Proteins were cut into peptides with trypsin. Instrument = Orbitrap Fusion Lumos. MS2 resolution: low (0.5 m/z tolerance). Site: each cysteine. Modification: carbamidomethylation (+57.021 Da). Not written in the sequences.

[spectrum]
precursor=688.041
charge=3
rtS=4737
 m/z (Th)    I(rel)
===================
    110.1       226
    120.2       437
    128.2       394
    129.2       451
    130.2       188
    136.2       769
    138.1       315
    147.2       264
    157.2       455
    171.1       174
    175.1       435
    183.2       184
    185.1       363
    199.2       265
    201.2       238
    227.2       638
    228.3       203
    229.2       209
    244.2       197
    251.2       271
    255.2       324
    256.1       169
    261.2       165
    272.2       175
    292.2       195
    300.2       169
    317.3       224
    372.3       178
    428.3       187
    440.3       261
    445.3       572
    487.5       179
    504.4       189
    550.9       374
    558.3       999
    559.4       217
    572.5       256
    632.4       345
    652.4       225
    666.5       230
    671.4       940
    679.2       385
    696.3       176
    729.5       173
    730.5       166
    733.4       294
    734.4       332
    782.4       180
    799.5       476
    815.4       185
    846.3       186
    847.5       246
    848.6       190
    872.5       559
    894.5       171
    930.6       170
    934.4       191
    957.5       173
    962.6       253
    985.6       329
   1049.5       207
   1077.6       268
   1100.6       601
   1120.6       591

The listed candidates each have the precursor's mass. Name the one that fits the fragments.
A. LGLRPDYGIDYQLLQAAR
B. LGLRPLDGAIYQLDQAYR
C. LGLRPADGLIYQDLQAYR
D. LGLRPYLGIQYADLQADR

A. b and y ion matches: 18 for A, 4 for B, 3 for C and 4 for D.

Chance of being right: 0.99
Labelled peaks: 175.1 [y1], 317.3 [y3], 445.3 [y4], 558.3 [y5], 671.4 [y6], 799.5 [y7], 962.6 [y8], 1077.6 [y9], 171.1 [b2], 440.3 [b4], 652.4 [b6], 815.4 [b7], 872.5 [b8], 985.6 [b9], 1100.6 [b10], 550.9 [b10^2], 632.4 [b11^2], 696.3 [b12^2], 157.2 [y1-H2O], 782.4 [y7-NH3], 136.2 [immonium Y], 559.4 [y5+i]